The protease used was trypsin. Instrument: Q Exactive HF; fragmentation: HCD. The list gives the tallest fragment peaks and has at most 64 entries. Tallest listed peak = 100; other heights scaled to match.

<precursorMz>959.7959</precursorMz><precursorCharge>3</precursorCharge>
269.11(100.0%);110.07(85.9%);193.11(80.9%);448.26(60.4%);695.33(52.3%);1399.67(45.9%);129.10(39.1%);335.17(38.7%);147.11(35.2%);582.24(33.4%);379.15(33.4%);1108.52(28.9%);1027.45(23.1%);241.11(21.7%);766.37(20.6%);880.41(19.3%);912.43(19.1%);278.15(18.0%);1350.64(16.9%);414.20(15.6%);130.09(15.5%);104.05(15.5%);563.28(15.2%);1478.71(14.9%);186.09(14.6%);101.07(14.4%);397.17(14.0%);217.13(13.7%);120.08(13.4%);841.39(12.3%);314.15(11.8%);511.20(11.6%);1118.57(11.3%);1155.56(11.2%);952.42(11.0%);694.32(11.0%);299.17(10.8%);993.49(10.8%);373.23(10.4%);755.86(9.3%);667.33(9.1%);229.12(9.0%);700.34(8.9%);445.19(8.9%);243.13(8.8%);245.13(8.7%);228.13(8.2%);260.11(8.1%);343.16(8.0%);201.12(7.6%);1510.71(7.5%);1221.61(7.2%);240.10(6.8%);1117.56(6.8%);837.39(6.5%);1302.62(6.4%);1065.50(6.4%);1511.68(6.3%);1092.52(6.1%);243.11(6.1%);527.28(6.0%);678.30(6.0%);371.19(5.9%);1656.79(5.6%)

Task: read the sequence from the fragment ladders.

For precursor m/z 959.7959 and charge 3+: neutral mass 2876.366 Da.

y series, C-terminal residue first, counted from water plus a proton (19.018):
y1 147.11: +128.09 = K
y2 278.15: +131.04 = M
y3 335.17: +57.02 = G
y4 448.26: +113.09 = L/I
y5 563.28: +115.02 = D
y6 694.32: +131.04 = M
y7 841.39: +147.07 = F
y8 912.43: +71.04 = A
y9 1027.45: +115.02 = D
y10 1155.56: +128.11 = K
y11 1302.62: +147.06 = F
y12 1399.67: +97.05 = P
y14 1656.79: +257.12 = perhaps A + W, or E + K, or E + Q (order unknown)
MH+ - last y ion: 1220.58 = residues left unassigned

The b-ion series, read from the N-terminus, with a start of 1.007 (one proton):
b2 269.11: +268.10 = perhaps H + M (order unknown)
b3 397.17: +128.06 = Q
b4 511.20: +114.03 = N
b5 582.24: +71.04 = A
b6 695.33: +113.09 = L/I
b7 766.37: +71.04 = A
b8 880.41: +114.04 = N
b9 993.49: +113.08 = L/I
b10 1108.52: +115.03 = D
b11 1221.61: +113.09 = L/I
b12 1350.64: +129.03 = E
b13 1478.71: +128.07 = Q

Combined: <gap 268.10>QNALANLDLEQPFKDAFMDLGMK. These steps give only the mass of each gap. L = Leu or Ile.

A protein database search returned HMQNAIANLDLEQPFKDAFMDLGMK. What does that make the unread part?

268.10 Da is HM, whose residues add up to 268.099.
The whole peptide comes to 2876.366 Da, against 2876.366 measured.

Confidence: 0.99
Ions assigned: Q immonium at 101.07; M immonium at 104.05; H immonium at 110.07; F immonium at 120.08; y1-H2O at 129.10; y1-NH3 at 130.09; y1 at 147.11; NA internal at 186.09; LD-CO internal at 201.12; PF-CO internal at 217.13; NL internal at 228.13; LD internal at 229.12; a2 at 241.11; QN internal at 243.11; LE internal at 243.13; PF internal at 245.13; MQ internal at 260.11; b2 at 269.11; y2 at 278.15; NAI internal at 299.17; QNA internal at 314.15; y3 at 335.17; NLD internal at 343.16; LEQ internal at 371.19; PFK internal at 373.23; b3-H2O at 379.15; b3 at 397.17; ANLD internal at 414.20; MQNA internal at 445.19; y4 at 448.26; b4 at 511.20; y5 at 563.28; b5 at 582.24; a6 at 667.33; b6-NH3 at 678.30; y6 at 694.32; b6 at 695.33; y12^2 at 700.34; y13-NH3^2 at 755.86; b7 at 766.37; y7 at 841.39; b8 at 880.41; y8 at 912.43; b9 at 993.49; y9 at 1027.45; b19^2 at 1092.52; b10 at 1108.52; y10 at 1155.56; b11 at 1221.61; y11 at 1302.62; b12 at 1350.64; y12 at 1399.67; b13 at 1478.71; y13-NH3 at 1510.71; y14 at 1656.79